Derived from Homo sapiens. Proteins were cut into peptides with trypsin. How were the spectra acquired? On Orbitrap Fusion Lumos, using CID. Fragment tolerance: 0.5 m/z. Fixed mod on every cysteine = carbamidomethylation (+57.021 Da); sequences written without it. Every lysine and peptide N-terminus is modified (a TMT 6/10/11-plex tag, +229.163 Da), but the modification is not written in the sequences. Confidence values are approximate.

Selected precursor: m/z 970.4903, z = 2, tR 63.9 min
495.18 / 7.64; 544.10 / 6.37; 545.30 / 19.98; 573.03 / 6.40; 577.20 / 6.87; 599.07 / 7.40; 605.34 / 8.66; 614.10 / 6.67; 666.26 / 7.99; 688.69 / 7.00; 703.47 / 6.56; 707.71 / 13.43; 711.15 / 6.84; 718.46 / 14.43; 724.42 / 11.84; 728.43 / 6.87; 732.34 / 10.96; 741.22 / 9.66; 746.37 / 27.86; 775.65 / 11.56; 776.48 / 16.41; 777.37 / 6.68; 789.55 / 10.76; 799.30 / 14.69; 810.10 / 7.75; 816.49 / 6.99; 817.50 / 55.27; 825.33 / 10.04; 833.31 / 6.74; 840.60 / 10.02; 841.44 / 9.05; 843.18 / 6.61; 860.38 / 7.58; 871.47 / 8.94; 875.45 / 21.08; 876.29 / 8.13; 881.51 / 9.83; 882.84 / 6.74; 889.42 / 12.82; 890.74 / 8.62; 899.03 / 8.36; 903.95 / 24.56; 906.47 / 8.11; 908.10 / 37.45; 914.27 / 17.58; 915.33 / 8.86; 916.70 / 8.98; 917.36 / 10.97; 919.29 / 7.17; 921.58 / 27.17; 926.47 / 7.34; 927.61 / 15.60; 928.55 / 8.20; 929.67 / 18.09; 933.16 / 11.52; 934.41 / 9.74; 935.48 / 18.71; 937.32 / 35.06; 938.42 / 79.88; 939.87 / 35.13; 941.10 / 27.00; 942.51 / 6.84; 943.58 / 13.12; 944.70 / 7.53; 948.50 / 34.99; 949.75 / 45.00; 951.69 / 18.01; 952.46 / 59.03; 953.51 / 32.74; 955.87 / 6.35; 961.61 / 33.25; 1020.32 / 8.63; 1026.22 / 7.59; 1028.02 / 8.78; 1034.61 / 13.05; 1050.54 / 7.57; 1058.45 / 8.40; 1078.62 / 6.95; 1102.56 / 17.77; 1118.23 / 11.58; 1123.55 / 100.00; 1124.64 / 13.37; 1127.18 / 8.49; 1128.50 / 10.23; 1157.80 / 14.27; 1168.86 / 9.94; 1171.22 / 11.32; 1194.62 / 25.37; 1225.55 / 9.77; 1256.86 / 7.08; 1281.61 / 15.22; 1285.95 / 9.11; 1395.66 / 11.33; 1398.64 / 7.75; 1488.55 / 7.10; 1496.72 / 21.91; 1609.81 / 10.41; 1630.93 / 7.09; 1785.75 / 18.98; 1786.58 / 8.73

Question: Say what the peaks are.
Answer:
666.26 → y5
1123.55 → y9
1194.62 → y10
1281.61 → y11
1395.66 → y12
1496.72 → y13
1609.81 → y14
545.30 → b3
746.37 → b5
817.50 → b6
728.43 → b5-H2O
718.46 → a5
789.55 → a6
961.61 → precursor-H2O^2
1124.64 → y9 isotope

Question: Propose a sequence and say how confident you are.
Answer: TLTNSAPMTQSFQER
ID confidence: almost certain, 99%

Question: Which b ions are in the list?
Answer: b3, b5 and b6.

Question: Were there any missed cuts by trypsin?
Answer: The peptide contains none.